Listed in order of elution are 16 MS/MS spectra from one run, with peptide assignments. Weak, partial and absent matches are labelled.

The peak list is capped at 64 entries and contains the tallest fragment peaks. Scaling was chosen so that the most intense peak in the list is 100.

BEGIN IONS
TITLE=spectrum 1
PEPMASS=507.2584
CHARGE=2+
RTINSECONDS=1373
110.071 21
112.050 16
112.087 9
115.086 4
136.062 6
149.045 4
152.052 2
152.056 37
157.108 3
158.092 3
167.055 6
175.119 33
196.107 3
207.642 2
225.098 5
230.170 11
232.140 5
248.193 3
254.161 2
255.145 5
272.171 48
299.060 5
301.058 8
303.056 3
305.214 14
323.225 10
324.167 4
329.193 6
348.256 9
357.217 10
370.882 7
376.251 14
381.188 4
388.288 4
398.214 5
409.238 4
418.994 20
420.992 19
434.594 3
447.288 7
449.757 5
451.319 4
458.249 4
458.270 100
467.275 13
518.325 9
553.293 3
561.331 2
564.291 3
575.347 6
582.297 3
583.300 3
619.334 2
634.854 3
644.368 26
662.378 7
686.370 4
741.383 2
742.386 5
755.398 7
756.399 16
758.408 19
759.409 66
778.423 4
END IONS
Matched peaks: 112.087 = immonium R-17, 157.108 = y1-18, 158.092 = y1-17, 175.119 = y1, 254.161 = y2-18, 255.145 = y2-17, 272.171 = y2, 305.214 = tag ion, 348.256 = a1, 376.251 = b1, 398.214 = y4-98, 447.288 = b2, 458.270 = parent-98^2+, 518.325 = b3, 575.347 = b4, 644.368 = b5-98
Proposed peptides:
1) (+304.21)-AAAGS(+79.97)PR, high
Chemical formula: C33[13C]7H70N11[15N]2O15P; Theoretical neutral mass: 1012.5028 Da; Precursor mass error: -0.5 ppm; Matched intensity: 42%; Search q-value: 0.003; Observed mass: 1012.502 Da

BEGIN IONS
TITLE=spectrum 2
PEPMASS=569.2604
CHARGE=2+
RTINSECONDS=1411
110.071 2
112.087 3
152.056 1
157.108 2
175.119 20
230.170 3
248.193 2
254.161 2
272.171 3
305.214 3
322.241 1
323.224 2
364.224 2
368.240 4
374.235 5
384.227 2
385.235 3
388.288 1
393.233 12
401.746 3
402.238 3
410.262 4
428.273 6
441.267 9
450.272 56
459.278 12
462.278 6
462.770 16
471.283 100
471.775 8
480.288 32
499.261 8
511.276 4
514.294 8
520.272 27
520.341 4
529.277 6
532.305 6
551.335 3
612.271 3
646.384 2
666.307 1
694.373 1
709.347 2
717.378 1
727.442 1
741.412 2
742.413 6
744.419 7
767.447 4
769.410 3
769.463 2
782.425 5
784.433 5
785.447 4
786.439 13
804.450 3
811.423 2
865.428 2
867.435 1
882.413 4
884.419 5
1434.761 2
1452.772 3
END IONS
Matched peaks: none
Proposed peptides: no reliable match
Observed mass: 1136.506 Da

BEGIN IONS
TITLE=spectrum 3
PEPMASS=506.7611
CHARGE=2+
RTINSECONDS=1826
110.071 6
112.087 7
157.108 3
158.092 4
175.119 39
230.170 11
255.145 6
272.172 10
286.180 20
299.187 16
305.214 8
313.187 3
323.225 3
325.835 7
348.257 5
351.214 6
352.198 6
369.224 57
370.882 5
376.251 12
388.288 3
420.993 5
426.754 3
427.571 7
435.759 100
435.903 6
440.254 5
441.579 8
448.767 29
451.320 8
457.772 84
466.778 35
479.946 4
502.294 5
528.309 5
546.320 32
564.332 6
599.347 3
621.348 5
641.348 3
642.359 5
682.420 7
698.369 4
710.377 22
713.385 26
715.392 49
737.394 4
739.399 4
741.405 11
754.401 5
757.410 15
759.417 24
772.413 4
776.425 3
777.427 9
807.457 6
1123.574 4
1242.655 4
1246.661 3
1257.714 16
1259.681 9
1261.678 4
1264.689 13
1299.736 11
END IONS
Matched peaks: none
Proposed peptides: unassigned
Observed mass: 1011.508 Da

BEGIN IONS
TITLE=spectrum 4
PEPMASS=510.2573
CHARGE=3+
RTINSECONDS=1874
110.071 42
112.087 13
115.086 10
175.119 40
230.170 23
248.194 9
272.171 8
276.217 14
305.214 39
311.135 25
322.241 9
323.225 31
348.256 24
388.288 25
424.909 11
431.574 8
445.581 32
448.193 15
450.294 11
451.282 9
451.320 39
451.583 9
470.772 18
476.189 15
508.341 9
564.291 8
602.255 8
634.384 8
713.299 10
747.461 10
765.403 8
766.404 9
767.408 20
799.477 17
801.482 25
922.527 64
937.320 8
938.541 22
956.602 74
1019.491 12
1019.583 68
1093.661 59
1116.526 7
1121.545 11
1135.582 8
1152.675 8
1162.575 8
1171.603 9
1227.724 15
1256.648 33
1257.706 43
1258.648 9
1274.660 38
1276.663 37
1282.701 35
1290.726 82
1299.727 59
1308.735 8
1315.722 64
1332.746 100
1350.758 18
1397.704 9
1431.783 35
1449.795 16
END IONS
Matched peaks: none
Proposed peptides: no peptide assigned
Observed mass: 1527.750 Da

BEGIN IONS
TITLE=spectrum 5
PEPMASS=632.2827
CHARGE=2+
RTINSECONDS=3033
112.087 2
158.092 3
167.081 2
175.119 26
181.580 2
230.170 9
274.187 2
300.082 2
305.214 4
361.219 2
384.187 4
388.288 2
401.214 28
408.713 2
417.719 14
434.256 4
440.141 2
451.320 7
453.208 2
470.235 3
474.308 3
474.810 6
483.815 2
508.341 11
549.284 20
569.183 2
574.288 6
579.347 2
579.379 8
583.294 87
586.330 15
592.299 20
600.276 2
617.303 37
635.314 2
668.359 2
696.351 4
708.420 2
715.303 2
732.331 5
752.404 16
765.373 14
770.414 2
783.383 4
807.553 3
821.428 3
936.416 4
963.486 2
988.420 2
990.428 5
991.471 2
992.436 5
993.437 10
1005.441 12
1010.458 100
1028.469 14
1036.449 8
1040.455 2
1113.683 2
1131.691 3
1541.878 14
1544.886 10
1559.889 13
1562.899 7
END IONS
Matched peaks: 112.087 = immonium R-17, 158.092 = y1-17, 175.119 = y1, 305.214 = tag ion, 384.187 = y3-17, 401.214 = y3, 434.256 = b1, 470.235 = y4-98, 549.284 = b2, 583.294 = parent-98^2+, 617.303 = y5-98, 668.359 = a3, 696.351 = b3, 732.331 = y6-98, 765.373 = b4-98, 991.471 = b6-98
Proposed peptides:
1) (+304.21)-EDFS(+79.97)PER, low
Observed mass: 1262.551 Da

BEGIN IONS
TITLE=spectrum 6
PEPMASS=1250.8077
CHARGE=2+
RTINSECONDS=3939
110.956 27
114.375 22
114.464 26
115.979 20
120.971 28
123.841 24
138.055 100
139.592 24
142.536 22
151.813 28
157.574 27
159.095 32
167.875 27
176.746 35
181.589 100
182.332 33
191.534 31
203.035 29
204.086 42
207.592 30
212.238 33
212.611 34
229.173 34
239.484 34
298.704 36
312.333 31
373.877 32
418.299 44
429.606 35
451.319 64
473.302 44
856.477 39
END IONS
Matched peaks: none
Proposed peptides: no reliable match
Observed mass: 2499.601 Da

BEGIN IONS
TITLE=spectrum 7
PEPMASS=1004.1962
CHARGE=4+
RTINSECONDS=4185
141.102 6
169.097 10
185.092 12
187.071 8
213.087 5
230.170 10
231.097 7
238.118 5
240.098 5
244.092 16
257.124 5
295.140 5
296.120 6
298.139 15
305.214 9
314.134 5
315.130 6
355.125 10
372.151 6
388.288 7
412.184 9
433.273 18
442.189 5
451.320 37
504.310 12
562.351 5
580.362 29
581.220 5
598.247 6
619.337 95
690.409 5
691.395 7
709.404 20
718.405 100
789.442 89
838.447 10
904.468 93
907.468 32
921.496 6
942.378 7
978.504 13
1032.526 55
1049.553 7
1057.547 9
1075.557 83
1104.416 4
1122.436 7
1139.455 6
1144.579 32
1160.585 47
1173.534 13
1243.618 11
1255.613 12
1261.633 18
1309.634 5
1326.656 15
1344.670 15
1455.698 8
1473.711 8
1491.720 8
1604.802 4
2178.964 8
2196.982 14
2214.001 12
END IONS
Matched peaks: 141.102 = internal-PA-28, 169.097 = internal-PA, 187.071 = internal-AD, 213.087 = internal-TE-18, 231.097 = internal-TE, 244.092 = internal-DQ, 257.124 = internal-QQ, 298.139 = internal-PAE, 305.214 = tag ion, 315.130 = internal-ADQ, 372.151 = internal-DQQ, 412.184 = internal-PAEN, 433.273 = b1, 451.320 = y1, 504.310 = b2, 562.351 = y2-18, 580.362 = y2, 598.247 = internal-PAENGE, 619.337 = b3, 690.409 = a4, 691.395 = y3-18, 709.404 = y3, 718.405 = b4, 789.442 = b5, 838.447 = y4, 904.468 = b6, 907.468 = y5-98, 978.504 = y6-98, 1032.526 = b7, 1075.557 = y7-98, 1160.585 = b8, 1173.534 = y7, 1243.618 = b9-18, 1261.633 = b9, 1344.670 = b10-18, 1473.711 = b11-18, 1491.720 = b11, 1604.802 = b12
Proposed peptides:
1) (+304.21)-QADVADQQTTELPAENGETENQS(+79.97)PAS(+79.97)EEEK(+304.21), high
2) (+304.21)-QADVADQQTTELPAENGET(+79.97)ENQSPAS(+79.97)EEEK(+304.21), very low
Chemical formula: C146[13C]14H257N39[15N]4O72P2; Theoretical neutral mass: 4012.7597 Da; Precursor mass error: -1.0 ppm; Matched intensity: 81%; From protein: Non-histone chromosomal protein HMG-14 (Hmgn1, P18608); Organism: Mus musculus; Observed mass: 4012.756 Da

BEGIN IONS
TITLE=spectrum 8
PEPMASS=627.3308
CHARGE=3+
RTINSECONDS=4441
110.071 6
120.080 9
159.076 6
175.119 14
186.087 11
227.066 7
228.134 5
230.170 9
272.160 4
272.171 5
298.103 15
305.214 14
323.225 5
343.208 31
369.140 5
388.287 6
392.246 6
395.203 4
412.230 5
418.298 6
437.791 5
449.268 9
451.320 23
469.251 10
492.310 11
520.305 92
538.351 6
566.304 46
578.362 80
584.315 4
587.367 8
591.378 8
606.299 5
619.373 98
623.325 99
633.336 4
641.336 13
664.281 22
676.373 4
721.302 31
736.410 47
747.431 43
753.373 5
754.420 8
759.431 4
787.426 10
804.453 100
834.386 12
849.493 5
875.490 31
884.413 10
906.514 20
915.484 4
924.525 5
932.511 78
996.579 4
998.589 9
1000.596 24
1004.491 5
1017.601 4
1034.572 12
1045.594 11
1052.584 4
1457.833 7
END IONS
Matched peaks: none
Proposed peptides: no peptide assigned
Observed mass: 1878.971 Da

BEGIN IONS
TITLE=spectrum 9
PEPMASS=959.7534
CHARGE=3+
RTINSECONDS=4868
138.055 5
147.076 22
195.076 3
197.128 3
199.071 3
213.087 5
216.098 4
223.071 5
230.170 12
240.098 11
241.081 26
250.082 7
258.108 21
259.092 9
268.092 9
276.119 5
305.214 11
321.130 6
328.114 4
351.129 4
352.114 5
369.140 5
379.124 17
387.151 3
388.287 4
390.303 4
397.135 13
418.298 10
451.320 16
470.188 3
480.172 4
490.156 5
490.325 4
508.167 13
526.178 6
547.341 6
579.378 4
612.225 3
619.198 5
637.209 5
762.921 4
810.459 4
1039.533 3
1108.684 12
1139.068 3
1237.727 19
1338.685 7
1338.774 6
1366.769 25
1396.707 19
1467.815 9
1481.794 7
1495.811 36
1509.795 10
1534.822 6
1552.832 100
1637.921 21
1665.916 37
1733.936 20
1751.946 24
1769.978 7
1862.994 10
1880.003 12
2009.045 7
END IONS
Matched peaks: 147.076 = y1, 216.098 = internal-SQ, 258.108 = y2-18, 259.092 = y2-17, 276.119 = y2, 305.214 = tag ion, 387.151 = y3-18, 390.303 = a1, 418.298 = b1, 490.325 = b3^2+, 547.341 = b2, 1108.684 = b4, 1237.727 = b5, 1338.774 = a6, 1366.769 = b6, 1467.815 = a7, 1495.811 = b7, 1534.822 = b8-18, 1552.832 = b8, 1637.921 = a9, 1665.916 = b9, 1862.994 = b11-18
Proposed peptides:
1) (+304.21)-LEK(+304.21)EEEEGISQES(+79.97)S(+79.97)EEEQ, low
2) (+304.21)-LEK(+304.21)EEEEGIS(+79.97)QES(+79.97)SEEEQ, very low
3) (+304.21)-LEK(+304.21)EEEEGIS(+79.97)QESS(+79.97)EEEQ, very low
Observed mass: 2876.238 Da

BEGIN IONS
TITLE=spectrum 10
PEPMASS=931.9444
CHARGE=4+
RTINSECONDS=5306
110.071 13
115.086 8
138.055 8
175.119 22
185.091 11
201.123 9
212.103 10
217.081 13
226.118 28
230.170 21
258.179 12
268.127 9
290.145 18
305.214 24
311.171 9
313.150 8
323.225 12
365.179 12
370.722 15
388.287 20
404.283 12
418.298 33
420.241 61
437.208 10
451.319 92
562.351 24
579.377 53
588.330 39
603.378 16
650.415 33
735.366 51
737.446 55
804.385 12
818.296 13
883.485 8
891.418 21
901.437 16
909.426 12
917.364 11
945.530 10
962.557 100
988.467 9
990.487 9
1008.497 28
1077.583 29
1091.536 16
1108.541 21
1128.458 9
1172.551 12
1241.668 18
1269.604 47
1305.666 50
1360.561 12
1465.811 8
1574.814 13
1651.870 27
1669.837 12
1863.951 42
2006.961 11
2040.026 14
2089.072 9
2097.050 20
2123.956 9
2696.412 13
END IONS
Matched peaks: 201.123 = internal-TV, 226.118 = internal-PQ, 305.214 = tag ion, 313.150 = internal-PQS, 420.241 = b1, 451.319 = y1, 562.351 = y2-17, 579.377 = y2, 588.330 = b3, 650.415 = y3, 735.366 = b4, 737.446 = y4, 804.385 = b5-18, 891.418 = b6-18, 909.426 = b6, 945.530 = y6-17, 962.557 = y6, 990.487 = b7-18, 1008.497 = b7, 1077.583 = y7, 1091.536 = b8-98, 1305.666 = b10-98
Proposed peptides:
1) (+304.21)-DPAM(+15.99)SSVT(+79.97)LTPPTS(+79.97)PEEVQTVDPQSAQK(+304.21), very low
2) (+304.21)-DPAM(+15.99)SSVTLT(+79.97)PPTS(+79.97)PEEVQTVDPQSAQK(+304.21), very low
Observed mass: 3723.748 Da

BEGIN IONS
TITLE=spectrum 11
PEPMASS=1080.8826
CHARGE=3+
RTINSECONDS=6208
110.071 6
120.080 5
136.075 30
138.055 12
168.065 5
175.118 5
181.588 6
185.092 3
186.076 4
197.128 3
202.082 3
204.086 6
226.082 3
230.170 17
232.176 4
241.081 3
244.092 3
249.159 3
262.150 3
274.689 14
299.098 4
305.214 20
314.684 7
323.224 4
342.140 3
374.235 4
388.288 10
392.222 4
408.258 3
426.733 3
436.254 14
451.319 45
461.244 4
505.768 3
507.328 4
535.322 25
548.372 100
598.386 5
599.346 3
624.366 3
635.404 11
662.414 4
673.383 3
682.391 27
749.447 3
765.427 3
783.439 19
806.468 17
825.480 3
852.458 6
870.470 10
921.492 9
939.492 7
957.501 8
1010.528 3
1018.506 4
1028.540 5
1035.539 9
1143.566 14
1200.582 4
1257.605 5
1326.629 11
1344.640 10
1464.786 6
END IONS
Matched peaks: none
Proposed peptides: not identified
Observed mass: 3239.626 Da

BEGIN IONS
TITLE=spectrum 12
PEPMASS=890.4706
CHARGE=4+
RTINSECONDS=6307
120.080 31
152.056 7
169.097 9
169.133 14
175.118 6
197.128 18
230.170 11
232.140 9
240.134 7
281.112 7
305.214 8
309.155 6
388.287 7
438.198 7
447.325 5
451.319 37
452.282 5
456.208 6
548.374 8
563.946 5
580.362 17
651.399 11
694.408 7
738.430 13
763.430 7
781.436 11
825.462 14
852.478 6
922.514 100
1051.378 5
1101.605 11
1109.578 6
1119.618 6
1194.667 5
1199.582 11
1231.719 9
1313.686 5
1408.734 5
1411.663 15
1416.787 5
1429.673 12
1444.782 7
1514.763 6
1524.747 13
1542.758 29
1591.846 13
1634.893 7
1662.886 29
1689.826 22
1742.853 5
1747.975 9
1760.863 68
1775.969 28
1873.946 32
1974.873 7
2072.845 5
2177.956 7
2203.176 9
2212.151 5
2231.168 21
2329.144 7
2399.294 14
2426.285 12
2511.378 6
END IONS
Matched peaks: none
Proposed peptides: unknown
Observed mass: 3557.853 Da

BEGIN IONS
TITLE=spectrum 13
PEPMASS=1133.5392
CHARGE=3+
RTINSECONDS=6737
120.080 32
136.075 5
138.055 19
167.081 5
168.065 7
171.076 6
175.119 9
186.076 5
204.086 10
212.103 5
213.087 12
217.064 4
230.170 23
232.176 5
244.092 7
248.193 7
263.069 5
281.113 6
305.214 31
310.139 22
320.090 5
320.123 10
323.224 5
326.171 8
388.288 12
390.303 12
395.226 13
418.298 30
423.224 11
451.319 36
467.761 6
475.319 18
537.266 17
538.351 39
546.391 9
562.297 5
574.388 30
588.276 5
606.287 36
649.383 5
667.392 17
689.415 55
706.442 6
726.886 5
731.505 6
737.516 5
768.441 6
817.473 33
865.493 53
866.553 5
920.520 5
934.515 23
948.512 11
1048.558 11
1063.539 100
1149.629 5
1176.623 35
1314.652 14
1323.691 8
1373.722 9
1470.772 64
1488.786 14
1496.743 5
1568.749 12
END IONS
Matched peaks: 120.080 = immonium F, 213.087 = internal-PD, 244.092 = internal-DQ, 263.069 = internal-DM(+15.99), 305.214 = tag ion, 310.139 = internal-PPD, 320.090 = internal-GDM(+15.99), 320.123 = internal-FGD, 326.171 = internal-PDL, 390.303 = a1, 418.298 = b1, 423.224 = internal-PPDL, 451.319 = y1, 467.761 = y6-98^2+, 475.319 = b2, 537.266 = internal-PPDLN, 538.351 = y2, 546.391 = a3, 574.388 = b3, 649.383 = y3-18, 667.392 = y3, 689.415 = b4, 768.441 = y4, 817.473 = b5, 865.493 = y5, 920.520 = a6, 934.515 = y6-98, 948.512 = b6, 1048.558 = y7-98, 1063.539 = b7, 1176.623 = b8, 1323.691 = b9, 1373.722 = y10-98, 1470.772 = y11-98, 1568.749 = y11
Proposed peptides:
1) (+304.21)-LGVDQMDLFGDM(+15.99)STPPDLNS(+79.97)PTESK(+304.21), very high
Chemical formula: C130[13C]14H231N30[15N]4O53PS2; Theoretical neutral mass: 3397.5956 Da; Precursor mass error: +0.1 ppm; Matched intensity: 75%; From protein: Disabled homolog 2 (Dab2, P98078); Organism: Mus musculus; Observed mass: 3397.596 Da

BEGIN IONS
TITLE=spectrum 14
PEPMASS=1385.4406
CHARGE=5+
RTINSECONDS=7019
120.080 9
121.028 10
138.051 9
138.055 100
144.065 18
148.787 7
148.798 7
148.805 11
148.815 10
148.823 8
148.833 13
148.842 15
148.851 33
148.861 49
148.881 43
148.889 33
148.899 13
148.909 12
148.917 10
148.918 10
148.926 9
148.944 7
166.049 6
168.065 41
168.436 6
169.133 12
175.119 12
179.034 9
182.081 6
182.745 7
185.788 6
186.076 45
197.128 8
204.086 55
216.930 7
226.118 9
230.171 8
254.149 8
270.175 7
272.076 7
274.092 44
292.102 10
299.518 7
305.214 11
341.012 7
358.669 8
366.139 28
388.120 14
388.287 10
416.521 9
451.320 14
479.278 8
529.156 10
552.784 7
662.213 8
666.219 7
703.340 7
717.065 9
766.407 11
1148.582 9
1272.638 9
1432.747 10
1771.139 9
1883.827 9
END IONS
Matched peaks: none
Proposed peptides: not identified
Observed mass: 6922.167 Da

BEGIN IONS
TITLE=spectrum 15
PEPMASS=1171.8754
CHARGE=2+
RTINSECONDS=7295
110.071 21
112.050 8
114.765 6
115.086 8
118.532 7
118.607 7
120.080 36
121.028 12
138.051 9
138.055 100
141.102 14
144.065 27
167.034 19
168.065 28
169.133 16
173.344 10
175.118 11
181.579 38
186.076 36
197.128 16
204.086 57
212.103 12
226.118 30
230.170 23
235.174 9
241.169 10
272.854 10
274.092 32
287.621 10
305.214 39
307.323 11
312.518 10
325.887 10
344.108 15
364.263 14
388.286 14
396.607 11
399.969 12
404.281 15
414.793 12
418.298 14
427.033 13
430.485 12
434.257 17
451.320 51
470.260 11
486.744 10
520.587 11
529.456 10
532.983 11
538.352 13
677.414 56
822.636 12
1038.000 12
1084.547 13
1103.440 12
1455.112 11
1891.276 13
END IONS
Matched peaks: none
Proposed peptides: not identified
Observed mass: 2341.736 Da

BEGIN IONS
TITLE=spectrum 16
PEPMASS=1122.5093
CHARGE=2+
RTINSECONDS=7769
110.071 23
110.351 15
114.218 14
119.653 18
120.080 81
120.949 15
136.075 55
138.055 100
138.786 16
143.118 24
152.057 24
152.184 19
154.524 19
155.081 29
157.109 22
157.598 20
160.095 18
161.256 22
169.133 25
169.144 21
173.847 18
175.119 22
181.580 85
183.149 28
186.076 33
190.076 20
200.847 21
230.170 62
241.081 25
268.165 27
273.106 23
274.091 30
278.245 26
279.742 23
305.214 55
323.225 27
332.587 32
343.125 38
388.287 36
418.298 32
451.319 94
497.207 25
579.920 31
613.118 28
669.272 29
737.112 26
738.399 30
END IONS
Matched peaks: none
Proposed peptides: no reliable match
Observed mass: 2243.004 Da

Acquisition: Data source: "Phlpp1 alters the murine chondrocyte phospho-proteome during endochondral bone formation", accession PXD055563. Sample from Mus musculus. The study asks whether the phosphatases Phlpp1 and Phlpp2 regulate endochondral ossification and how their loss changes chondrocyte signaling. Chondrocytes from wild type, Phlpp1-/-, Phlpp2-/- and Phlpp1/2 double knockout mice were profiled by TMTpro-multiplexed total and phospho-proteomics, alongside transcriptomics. Sample conditions: material: chondrocytes; extract: phosphopeptide enriched (Fe-NTA); fraction: 11. Peptides were produced with trypsin as the protease. The measurements were made on Orbitrap Fusion Lumos.